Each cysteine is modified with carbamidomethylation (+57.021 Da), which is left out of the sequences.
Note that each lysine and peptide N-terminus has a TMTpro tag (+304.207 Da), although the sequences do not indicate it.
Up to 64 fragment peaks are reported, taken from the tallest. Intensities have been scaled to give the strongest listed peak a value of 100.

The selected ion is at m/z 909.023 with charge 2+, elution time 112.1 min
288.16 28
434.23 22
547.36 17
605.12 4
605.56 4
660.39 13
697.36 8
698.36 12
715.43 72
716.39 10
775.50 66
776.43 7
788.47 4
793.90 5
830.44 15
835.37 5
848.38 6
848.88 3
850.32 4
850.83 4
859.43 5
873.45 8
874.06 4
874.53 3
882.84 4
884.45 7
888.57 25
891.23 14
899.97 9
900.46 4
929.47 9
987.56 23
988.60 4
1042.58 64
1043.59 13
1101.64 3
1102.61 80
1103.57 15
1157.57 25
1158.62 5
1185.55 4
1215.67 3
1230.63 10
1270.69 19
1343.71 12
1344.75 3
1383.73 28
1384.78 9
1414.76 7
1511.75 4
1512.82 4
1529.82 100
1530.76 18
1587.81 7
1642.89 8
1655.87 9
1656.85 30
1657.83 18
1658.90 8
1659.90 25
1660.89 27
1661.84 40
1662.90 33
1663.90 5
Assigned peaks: 288.16 -> y_2 | 715.43 -> y_6 | 830.44 -> y_7 | 929.47 -> y_8 | 1042.58 -> y_9 | 1157.57 -> y_10 | 1270.69 -> y_11 | 1383.73 -> y_12 | 434.23 -> b_1 | 547.36 -> b_2 | 660.39 -> b_3 | 775.50 -> b_4 | 888.57 -> b_5 | 987.56 -> b_6 | 1102.61 -> b_7 | 1230.63 -> b_8 | 1343.71 -> b_9 | 1414.76 -> b_10 | 1529.82 -> b_11 | 1642.89 -> b_12 | 697.36 -> y_6-H2O | 698.36 -> y_6-NH3 | 1511.75 -> b_11-H2O | 1512.82 -> b_11-NH3 | 899.97 -> prec-H2O 2+ | 716.39 -> y_6 iso1 | 776.43 -> b_4 iso1 | 988.60 -> b_6 iso1 | 1043.59 -> y_9 iso1 | 1103.57 -> b_7 iso1 | 1158.62 -> y_10 iso1 | 1344.75 -> b_9 iso1 | 1384.78 -> y_12 iso1 | 1530.76 -> b_11 iso1
ID: ELLDLVDQIADLR (firm)
Formula: C74[13C]7H138N18[15N]2O26; Explained intensity: 72%; Bonds covered: 12 of 12; Protein: Methionine ABC transporter ATP-binding protein (KY5_7079c, A0A291QKP4); Residues: 202-214; Protein's organism: Streptomyces formicae; Neutral mass: 1816.031 Da

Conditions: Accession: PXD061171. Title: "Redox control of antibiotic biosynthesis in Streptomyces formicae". The sample analysed here came from Streptomyces formicae. Sample conditions: material: whole-cell biomass; medium: SFM agar; time: 5 days growth. Peptides were generated by digestion with trypsin. Instrument = Orbitrap Eclipse; fragmentation = CID. MS2 resolution: low (0.5 m/z tolerance).